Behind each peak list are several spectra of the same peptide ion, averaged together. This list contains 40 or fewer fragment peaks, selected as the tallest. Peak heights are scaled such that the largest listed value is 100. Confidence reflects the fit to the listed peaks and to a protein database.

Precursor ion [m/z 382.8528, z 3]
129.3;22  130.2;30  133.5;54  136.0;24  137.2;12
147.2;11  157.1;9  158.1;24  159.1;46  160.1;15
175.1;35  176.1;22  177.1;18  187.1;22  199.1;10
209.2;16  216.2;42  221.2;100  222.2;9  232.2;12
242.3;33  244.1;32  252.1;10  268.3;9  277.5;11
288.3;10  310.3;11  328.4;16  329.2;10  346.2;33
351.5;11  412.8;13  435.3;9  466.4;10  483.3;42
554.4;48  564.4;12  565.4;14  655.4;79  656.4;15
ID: TFGWTAHNGR
Confidence: 99%
Modifications: none
Explained intensity: 49%
Stretches of unproven order: T1-W4
Marked peaks:
159.1 → imm W
175.1 → y1
221.2 → a2
232.2 → y2
242.3 → y4^2+
288.3 → b5-18^2+ or b3-18
328.4 → y6^2+
346.2 → y3
483.3 → y4
554.4 → y5
655.4 → y6
656.4 → y6 13C

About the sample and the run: The sample was taken from Zea mays. Note that fragmentation was by HCD. Fragment m/z values are accurate only to about 0.5.